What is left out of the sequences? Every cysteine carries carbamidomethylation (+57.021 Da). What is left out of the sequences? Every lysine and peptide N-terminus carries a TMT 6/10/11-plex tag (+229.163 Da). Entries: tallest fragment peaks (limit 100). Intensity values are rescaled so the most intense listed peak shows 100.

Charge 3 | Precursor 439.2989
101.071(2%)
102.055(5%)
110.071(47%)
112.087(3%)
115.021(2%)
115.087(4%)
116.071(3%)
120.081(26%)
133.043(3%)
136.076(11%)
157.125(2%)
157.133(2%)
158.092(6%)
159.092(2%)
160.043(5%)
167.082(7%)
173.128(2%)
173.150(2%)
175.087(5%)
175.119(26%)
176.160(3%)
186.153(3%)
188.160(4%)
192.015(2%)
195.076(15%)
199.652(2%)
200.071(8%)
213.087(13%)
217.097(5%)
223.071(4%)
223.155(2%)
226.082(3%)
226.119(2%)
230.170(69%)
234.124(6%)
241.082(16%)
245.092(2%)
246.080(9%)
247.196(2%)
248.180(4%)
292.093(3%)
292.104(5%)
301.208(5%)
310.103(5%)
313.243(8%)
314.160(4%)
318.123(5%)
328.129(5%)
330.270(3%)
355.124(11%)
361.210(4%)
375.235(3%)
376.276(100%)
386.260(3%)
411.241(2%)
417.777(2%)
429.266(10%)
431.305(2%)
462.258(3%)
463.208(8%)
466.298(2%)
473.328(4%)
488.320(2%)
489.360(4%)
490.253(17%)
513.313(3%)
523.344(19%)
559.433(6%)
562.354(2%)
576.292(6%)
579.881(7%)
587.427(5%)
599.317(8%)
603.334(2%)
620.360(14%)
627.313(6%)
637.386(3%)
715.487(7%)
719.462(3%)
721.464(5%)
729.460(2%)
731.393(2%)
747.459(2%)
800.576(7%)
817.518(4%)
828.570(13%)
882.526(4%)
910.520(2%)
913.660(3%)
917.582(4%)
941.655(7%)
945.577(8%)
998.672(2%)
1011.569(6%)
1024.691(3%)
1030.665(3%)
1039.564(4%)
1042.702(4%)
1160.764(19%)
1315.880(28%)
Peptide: KQLITVR 0.90
Mods: only the fixed ones
Error: -0.3 ppm
Explained intensity: 26%
Cleavages seen: 6 of 6
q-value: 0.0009
Protein: Supervillin (SVIL, O95425)
Location: 1188-1194
Taxon: Homo sapiens
Annotation: 230.170: whole tag, 1315.880: precursor, 175.119: y1, 828.570: b3, 800.576: a3, 941.655: b4, 715.487: b2, 158.092: y1-NH3, 559.433: a1, 587.427: b1, 301.208: y5++, 1042.702: b5, 112.087: immonium R-NH3, 1024.691: b5-H2O, 913.660: a4, 375.235: y3, 101.071: immonium Q, 729.460: y6, 488.320: y4

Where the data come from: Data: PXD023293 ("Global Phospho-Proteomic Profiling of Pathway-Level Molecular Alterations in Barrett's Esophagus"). Sample: Homo sapiens. Recorded for this sample: material: esophageal biopsy; multiplexed: Barrett's esophagus, paired adjacent normal and non-Barrett's control biopsies. The enzyme used for digestion was trypsin. What were the spectra measured on? Q Exactive HF-X. Fragment peaks have been charge-reduced to 1+ wherever their charge could be determined.